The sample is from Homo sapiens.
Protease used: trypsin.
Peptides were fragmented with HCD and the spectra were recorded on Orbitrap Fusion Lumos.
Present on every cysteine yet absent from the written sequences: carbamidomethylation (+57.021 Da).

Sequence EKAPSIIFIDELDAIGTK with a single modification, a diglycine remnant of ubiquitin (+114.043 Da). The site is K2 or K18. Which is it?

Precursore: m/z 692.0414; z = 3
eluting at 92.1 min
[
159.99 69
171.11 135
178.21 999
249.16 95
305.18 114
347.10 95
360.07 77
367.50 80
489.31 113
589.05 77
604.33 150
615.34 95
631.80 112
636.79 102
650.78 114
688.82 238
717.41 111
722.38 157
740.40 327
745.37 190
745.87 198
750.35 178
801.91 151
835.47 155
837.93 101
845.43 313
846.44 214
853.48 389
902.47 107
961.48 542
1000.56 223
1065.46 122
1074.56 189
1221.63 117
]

The site is K2, that is, EK(+114.04)APSIIFIDELDAIGTK. Placement on K2 fits b6 at 740.40, b7 at 853.48 and y9 at 961.48; placement on K18 does not.

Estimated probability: 99%
Annotated peaks: {"171.11": "int. IG", "305.18": "y3", "489.31": "y5", "604.33": "y6", "717.41": "y7", "722.38": "b6-H2O", "740.40": "b6", "835.47": "b7-H2O", "846.44": "y8", "853.48": "b7", "961.48": "y9", "1000.56": "b8", "1074.56": "y10", "1221.63": "y11"}